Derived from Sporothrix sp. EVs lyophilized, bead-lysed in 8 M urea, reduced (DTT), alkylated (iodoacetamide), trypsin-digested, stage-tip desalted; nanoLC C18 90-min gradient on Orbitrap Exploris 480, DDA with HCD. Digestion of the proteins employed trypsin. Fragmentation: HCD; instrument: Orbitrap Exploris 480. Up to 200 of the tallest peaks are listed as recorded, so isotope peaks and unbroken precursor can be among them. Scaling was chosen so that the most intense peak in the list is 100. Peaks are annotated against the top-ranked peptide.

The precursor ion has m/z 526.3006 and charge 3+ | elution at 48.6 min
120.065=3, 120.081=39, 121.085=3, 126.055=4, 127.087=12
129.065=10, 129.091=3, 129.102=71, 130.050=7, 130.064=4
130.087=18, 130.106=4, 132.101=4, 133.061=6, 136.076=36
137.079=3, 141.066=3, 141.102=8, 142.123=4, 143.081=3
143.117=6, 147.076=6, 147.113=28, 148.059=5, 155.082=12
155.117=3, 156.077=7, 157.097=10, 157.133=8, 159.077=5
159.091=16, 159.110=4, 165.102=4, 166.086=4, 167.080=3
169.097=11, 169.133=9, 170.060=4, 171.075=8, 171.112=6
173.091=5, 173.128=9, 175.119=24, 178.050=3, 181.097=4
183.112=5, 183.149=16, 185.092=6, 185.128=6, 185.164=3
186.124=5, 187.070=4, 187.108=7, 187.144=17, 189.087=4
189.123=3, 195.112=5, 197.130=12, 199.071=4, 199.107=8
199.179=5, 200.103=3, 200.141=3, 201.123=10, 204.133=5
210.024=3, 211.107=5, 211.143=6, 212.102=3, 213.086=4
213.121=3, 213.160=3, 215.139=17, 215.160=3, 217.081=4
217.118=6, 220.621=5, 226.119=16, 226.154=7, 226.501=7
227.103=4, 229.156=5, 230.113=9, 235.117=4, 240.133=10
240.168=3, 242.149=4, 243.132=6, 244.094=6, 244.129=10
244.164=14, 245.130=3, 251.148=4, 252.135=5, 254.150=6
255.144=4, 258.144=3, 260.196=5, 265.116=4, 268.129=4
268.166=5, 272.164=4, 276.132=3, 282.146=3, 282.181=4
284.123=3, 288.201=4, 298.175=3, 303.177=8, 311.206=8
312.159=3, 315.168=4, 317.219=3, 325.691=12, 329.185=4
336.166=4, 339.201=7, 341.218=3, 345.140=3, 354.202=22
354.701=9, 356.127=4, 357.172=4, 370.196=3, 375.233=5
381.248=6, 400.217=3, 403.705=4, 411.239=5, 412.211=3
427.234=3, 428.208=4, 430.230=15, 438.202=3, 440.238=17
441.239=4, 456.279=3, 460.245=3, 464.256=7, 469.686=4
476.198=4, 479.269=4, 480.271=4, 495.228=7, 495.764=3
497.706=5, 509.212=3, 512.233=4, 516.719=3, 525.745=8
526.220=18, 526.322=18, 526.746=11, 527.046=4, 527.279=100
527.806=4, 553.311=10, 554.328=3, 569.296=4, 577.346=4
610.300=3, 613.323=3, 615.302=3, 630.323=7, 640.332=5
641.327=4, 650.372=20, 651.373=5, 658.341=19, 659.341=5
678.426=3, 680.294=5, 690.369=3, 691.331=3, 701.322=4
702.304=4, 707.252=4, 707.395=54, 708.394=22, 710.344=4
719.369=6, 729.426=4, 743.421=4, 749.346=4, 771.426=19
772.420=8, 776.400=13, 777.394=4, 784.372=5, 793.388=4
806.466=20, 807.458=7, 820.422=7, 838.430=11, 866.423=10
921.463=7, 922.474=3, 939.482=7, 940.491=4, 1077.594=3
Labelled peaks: 175.119 y1, 185.092 b3-H2O 2+, 220.621 y3 2+, 240.133 b2-H2O, 254.150 internal-VGP, 258.144 b2, 268.166 internal-GPI, 303.177 y2, 325.691 y5 2+, 341.218 internal-ALVG, 354.202 y6 2+, 354.701 y6 2+ isotope, 427.234 b8-NH3 2+, 440.238 y3, 441.239 y3 isotope, 464.256 b9 2+, 569.296 b5-H2O, 640.332 b6-H2O, 650.372 y5, 651.373 y5 isotope, 658.341 b6, 659.341 b6 isotope, 690.369 y6-NH3, 707.395 y6, 708.394 y6 isotope, 771.426 b7, 806.466 y7
Best hit: KEEISALVGPIHQR, 99%
Mods: none | Calculated mass: 1575.8733 Da | Intensity explained: 21% | Cleavages seen: 8 of 13 | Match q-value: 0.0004 | From protein: Adenyl-nucleotide exchange factor sse1 (SSE1, A0ABP0B896) | Location: 657-670 | Residues the ladder does not order: K1-E2, E3-A6, P10-I11